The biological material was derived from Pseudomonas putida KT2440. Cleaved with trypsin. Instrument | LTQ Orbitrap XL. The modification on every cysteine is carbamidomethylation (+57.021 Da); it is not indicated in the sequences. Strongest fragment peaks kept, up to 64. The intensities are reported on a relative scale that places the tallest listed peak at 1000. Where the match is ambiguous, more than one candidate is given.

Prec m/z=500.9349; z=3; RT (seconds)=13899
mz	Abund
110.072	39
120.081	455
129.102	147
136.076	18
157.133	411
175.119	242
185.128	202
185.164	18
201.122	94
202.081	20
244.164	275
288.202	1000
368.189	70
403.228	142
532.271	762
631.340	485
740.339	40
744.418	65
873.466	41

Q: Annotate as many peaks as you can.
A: 175.119 y1 +R, 288.202 y2 +I, 403.228 y3 +D, 532.271 y4 +E, 631.340 y5 +V, 744.418 y6 +L, 873.466 y7 +E, 185.128 b2 +AL, 368.189 b4-H2O, 740.339 b7-NH3, 157.133 a2, 201.122 internal SI, 202.081 internal NS

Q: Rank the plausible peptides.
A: ALNSIEELVEDIR - very high

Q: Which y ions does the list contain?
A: y1, y2, y3, y4, y5, y6 and y7.

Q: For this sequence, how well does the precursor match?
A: m/z (calc) = 500.9350; error = -0.2 ppm.